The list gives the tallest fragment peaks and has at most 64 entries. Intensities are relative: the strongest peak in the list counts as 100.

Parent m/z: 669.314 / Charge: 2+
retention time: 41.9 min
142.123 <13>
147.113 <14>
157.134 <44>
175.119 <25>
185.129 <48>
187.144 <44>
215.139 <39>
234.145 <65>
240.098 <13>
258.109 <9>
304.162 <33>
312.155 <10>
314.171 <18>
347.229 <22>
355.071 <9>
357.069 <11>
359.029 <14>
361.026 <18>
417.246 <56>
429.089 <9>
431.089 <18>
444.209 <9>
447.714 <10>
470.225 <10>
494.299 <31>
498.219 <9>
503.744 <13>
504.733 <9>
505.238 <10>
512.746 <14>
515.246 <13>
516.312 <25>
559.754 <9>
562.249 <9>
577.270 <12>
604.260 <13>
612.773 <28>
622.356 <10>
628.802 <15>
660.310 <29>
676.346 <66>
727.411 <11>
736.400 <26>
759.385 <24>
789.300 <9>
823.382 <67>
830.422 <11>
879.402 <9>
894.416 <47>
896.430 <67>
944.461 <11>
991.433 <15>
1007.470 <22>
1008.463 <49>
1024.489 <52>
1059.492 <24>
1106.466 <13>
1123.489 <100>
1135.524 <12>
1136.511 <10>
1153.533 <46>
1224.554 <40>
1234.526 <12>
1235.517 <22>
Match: LTDNAM(ox)C(cam)VLER (prob. 99%)
Calculated mass: 1336.6115 Da | Bonds covered: 10 of 10 | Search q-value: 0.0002 | Neutral mass: 1336.613 Da | Order taken from the database: none
Ion assignments:
ion	m/z
y1+	175.119
y2+	304.162
y3+	417.246
y4+	516.312
y5+	676.346
y6+	823.382
y7+	894.416
y7++	447.714
y8+	1008.463
y8++	504.733
y9+	1123.489
y9++	562.249
y10++	612.773
b2+	215.139
b4+	444.209
b5+	515.246
y6-CH4SO+	759.385
y7-CH4SO+	830.422
y8-CH4SO+	944.461
y8-NH3+	991.433
y9-CH4SO+	1059.492
y9-NH3+	1106.466
y10-NH3++	604.260
b3-H2O+	312.155
b5-NH3+	498.219
a2+	187.144
p-H2O++	660.310
y8++ isotope	505.238
Probable co-eluting peptide: LAEQC(cam)NQFLSK, charge 2, m/z 669.33; its peaks: y1+ 147.113, b2+ 185.129, y2+ 234.145, b3+ 314.171, y3+ 347.229, y4+ 494.299, y5+ 622.356, y6+ 736.400, y7+ 896.430, y8+ 1024.489, y9+ 1153.533

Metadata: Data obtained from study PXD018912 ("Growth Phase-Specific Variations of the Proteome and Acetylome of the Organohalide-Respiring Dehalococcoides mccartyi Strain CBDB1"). organism=Dehalococcoides mccartyi CBDB1. The sample: strain: CBDB1; material: cells; medium: carbonate-buffered synthetic medium with acetate, hydrogen and 1,2,3-trichlorobenzene. Digestion enzyme: trypsin.